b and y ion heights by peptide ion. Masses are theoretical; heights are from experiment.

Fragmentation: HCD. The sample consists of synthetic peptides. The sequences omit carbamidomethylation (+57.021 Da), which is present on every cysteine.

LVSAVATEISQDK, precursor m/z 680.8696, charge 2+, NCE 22
213.160 57 b2
262.140 5 y2
300.192 10 b3
371.229 27 b4
390.198 7 y3
470.297 31 b5
477.230 24 y4
495.759 3 y9²⁺
541.334 13 b6
574.793 13 y11²⁺
590.314 17 y5
642.382 6 b7
719.357 16 y6
771.425 5 b8
820.405 46 y7
884.509 9 b9
891.442 89 y8
971.541 2 b10
990.510 36 y9
1061.547 15 y10
1148.579 100 y11

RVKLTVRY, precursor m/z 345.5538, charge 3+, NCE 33
182.081 2 y1
192.640 2 b3²⁺
249.182 14 b4²⁺
256.177 31 b2
338.182 15 y2
384.272 72 b3
437.251 40 y3
497.356 3 b4
538.298 100 y4
651.382 19 y5

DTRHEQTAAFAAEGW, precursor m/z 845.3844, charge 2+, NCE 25
205.097 21 y1
262.119 31 y2
391.161 12 y3
434.699 3 b7²⁺
462.198 13 y4
470.218 14 b8²⁺
505.736 58 b9²⁺
510.242 4 b4
533.235 10 y5
579.270 63 b10²⁺
614.789 100 b11²⁺
639.284 8 b5
650.307 62 b12²⁺
680.304 9 y6
714.829 62 b13²⁺
743.339 38 b14²⁺
751.341 4 y7
767.343 9 b6
787.871 5 y14²⁺
822.378 5 y8
868.391 6 b7
923.426 1 y9
939.428 15 b8
1010.465 28 b9
1157.533 23 b10
1228.571 23 b11
1299.608 17 b12
1428.650 8 b13
1485.672 5 b14

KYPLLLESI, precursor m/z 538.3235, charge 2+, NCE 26
132.102 52 y1
219.134 100 y2
292.166 15 b2
429.260 8 b7²⁺
461.261 9 y4
574.345 9 y5
615.386 33 b5
728.471 33 b6
857.513 60 b7
944.545 21 b8

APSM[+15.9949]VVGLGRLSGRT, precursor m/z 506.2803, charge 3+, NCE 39
120.066 5 y1
169.097 30 b2
256.129 11 b3
333.188 5 y3
373.717 8 y7²⁺
403.165 3 b4
420.220 14 y4
430.259 5 y8²⁺
458.770 59 y9²⁺
508.304 95 y10²⁺
533.304 16 y5
557.838 100 y11²⁺
631.356 24 y12²⁺
674.872 59 y13²⁺
723.398 3 y14²⁺

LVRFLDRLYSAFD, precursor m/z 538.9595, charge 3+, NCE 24
134.045 32 y1
281.113 14 y2
588.848 4 b9²⁺
632.364 8 b10²⁺
667.883 100 b11²⁺
741.417 86 b12²⁺
744.440 1 b6

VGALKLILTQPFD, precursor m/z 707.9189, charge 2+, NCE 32
157.097 3 b2
228.134 7 b3
281.113 26 y2
341.218 6 b4
378.166 100 y3
455.310 2 b9²⁺
469.313 5 b5
506.225 3 y4
519.340 1 b10²⁺
567.866 2 b11²⁺
582.397 16 b6
695.481 19 b7
808.565 15 b8
909.613 8 b9
1037.672 20 b10

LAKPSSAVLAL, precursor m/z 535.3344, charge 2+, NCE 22
132.102 30 y1
185.128 27 b2
203.139 75 y2
313.223 8 b3
316.223 20 y3
377.727 19 b8²⁺
415.292 6 y4
434.269 92 b9²⁺
443.274 2 y9²⁺
469.787 97 b10²⁺
497.308 2 b5
584.340 2 b6
655.377 17 b7
754.446 87 b8
757.445 17 y8
867.530 100 b9
885.540 13 y9
938.567 40 b10
956.578 4 y10

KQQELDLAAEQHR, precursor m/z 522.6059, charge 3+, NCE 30
156.593 2 y2²⁺
175.119 14 y1
220.622 3 y3²⁺
257.161 4 b2
285.143 7 y4²⁺
312.178 15 y2
314.177 3 b5²⁺
320.662 36 y5²⁺
356.180 32 y6²⁺
371.690 13 b6²⁺
385.219 5 b3
412.722 20 y7²⁺
428.232 8 b7²⁺
440.236 31 y3
463.751 8 b8²⁺
470.236 5 y8²⁺
499.269 2 b9²⁺
514.262 17 b4
526.778 4 y9²⁺
569.279 51 y4
591.299 3 y10²⁺
627.346 7 b5
640.316 100 y5
655.328 8 y11²⁺
696.349 2 b12²⁺
711.353 65 y6
719.358 8 y12²⁺
742.373 79 b6
824.437 8 y7
855.457 29 b7
926.494 11 b8
939.464 7 y8
997.531 3 b9
1052.548 2 y9
1126.574 1 b10
1181.591 1 y10

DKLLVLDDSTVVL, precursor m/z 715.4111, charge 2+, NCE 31
132.102 19 y1
231.170 100 y2
244.129 9 b2
357.213 8 b3
470.297 18 b4
569.366 34 b5
682.450 18 b6
797.477 7 b7
912.504 8 b8
999.536 4 b9
1100.583 40 b10
1199.652 44 b11
1298.720 5 b12

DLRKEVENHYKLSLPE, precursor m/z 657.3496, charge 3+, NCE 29
148.060 3 y1
245.113 100 y2
358.197 3 y3
385.219 1 b3
493.769 2 y8²⁺
550.790 2 y9²⁺
561.289 8 b9²⁺
642.357 3 b5
642.820 8 b10²⁺
706.868 6 b11²⁺
741.425 2 b6
763.410 6 b12²⁺
806.926 13 b13²⁺
849.472 11 y7
863.468 41 b14²⁺
870.468 3 b7
984.511 2 b8
1121.570 1 b9